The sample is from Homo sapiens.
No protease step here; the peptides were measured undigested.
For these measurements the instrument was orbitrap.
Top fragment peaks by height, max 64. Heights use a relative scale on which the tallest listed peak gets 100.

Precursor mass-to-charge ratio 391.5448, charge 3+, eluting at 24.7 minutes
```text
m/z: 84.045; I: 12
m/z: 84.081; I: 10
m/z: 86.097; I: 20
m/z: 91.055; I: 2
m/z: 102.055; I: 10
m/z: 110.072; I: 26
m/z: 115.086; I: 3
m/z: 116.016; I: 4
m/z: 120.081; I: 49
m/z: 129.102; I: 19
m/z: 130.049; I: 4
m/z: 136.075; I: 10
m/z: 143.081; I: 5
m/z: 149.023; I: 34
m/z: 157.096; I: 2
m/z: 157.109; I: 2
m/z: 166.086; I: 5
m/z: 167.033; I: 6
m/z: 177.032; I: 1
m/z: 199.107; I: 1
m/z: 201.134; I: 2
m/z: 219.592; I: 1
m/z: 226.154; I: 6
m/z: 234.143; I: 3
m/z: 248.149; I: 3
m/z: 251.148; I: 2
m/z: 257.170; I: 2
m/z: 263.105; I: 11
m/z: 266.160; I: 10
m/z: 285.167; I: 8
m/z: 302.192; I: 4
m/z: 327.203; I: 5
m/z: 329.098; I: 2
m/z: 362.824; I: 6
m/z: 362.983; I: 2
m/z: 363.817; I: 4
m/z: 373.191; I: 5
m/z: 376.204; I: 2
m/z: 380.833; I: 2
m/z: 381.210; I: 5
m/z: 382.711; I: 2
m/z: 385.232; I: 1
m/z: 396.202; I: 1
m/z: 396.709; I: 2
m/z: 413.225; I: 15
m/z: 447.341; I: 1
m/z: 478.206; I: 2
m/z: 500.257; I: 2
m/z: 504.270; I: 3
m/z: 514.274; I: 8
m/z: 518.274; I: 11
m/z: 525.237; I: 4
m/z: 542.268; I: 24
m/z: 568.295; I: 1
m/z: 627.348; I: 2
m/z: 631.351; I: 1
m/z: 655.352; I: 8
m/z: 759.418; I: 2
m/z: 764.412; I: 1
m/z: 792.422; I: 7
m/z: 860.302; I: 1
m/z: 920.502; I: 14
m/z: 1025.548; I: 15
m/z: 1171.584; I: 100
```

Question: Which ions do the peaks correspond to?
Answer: immonium E-H2O (84.045), immonium K-NH3 (84.081), immonium L/I (86.097), immonium E (102.055), immonium H (110.072), immonium F (120.081), y1 (166.086), a2 (257.170), b2 (285.167), y3 (381.210), a3 (385.232), b3-NH3 (396.202), b6²⁺ (396.709), b3 (413.225), y4-H2O (500.257), b8²⁺ (504.270), a4 (514.274), y4 (518.274), b4-NH3 (525.237), b4 (542.268), y5 (631.351), b5 (655.352), a6 (764.412), b6 (792.422), b7 (920.502)

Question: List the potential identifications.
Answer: RQQEIHKSF, 0.99

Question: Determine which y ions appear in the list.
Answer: y1, y3, y4 and y5.

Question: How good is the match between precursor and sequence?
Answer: The calculated value is m/z 391.5439, and the resulting error is +2.4 ppm.

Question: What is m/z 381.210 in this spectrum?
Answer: m/z 381.210: y3, the last 3 residues (KSF), charge 1+.